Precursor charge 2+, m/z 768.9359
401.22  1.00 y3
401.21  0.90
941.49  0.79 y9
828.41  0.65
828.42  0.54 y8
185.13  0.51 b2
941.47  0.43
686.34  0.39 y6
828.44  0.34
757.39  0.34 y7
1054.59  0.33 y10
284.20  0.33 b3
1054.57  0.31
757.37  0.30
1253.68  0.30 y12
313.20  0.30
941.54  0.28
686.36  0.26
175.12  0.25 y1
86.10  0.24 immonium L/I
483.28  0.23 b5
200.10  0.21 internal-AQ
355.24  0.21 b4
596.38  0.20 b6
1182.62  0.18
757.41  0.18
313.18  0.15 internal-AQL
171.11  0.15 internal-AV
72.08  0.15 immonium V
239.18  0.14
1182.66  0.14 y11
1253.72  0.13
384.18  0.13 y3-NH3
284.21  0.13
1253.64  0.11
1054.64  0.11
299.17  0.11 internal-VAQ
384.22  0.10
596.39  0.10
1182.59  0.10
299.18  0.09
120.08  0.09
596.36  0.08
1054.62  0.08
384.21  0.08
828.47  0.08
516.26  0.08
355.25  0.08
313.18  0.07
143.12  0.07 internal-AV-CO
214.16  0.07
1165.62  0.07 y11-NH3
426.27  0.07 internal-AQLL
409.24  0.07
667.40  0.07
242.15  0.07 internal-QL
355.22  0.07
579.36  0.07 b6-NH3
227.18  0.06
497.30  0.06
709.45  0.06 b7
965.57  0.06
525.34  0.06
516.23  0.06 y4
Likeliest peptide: LAVAQLLAAGLDPER
Confidence: near certain
Close rivals: none
Modifications: none | Theoretical neutral mass: 1535.8671 Da | Precursor mass error: -6.4 ppm | Intensity explained: 53% | Bond coverage: 11 of 14 | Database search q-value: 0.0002 | Protein: Tryptophan--tRNA ligase (trpS, A0ABN8UUY5) | Organism: Streptomyces globisporus | Residues the ladder does not order: L1-A2, G10-L11, P13-E14

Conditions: Organism: Streptomyces globisporus. Recorded for this sample: material: mycelium; setting: rhizosphere isolate of wild medicinal plants; medium: ISP-4 broth; time: 3 days growth; extract: intracellular proteins, tryptic digest. Protease used: trypsin. The spectra were recorded on TripleTOF 5600.